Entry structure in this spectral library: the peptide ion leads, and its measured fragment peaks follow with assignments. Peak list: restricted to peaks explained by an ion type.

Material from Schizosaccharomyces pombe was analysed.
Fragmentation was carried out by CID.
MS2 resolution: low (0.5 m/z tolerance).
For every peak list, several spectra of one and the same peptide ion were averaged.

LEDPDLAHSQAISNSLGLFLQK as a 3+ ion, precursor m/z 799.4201
535.40 30 y4
589.50 11 b11^2
646.00 24 b12^2 or y12^2
648.40 12 y5
689.50 10 b13^2
705.40 69 y6
706.50 21 y6 isotope
746.60 12 b14^2
789.90 29 b15^2
818.60 19 y7
837.60 20 b16-H2O^2
846.60 39 b16^2
875.20 12 b17^2
905.50 18 y8
914.20 13 y17^2
931.70 31 b18^2
996.30 10 b19-H2O^2
1005.20 18 b19^2
1019.90 80 y9 or y19^2
1061.80 15 b20^2
1077.80 100 y20^2
1106.60 33 y10 or b10
1116.80 12 b21-H2O^2
1125.80 32 b21^2
Certainty: 99%

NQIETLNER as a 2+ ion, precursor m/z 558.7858
225.90 13 b2-NH3
243.20 26 b2
304.20 4 y2
339.10 5 b3-NH3
356.20 28 b3
418.20 22 y3
485.20 12 b4
531.40 12 y4
550.00 42 precursor-H2O^2
632.40 32 y5
681.30 6 b6-H2O
699.40 4 b6
743.40 6 y6-H2O
761.20 77 y6
874.40 100 y7
875.40 11 y7 isotope
Certainty: 99%

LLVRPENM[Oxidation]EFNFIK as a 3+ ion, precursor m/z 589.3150
199.20 3 a2
227.20 4 b2
485.30 4 b8^2
562.40 4 b5-NH3
642.80 2 y10^2
668.40 4 y5
669.50 1 y5 isotope
721.00 14 y11^2
761.80 9 y12-H2O^2 or y12-NH3^2
770.30 100 y12^2
797.30 4 y6
827.20 14 y13^2
Certainty: 99%

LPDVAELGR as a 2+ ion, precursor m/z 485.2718
211.20 3 b2
232.20 4 y2
326.10 8 b3
345.30 8 y3
397.30 10 a4
428.80 100 y8^2
474.30 19 y4
476.30 22 precursor-H2O^2
478.30 5 b5-H2O
545.40 50 y5
546.40 10 y5 isotope
626.40 4 y6-H2O
644.40 18 y6
645.50 5 y6 isotope
759.40 30 y7
760.40 11 y7 isotope
856.50 13 y8
857.50 3 y8 isotope
Certainty: 99%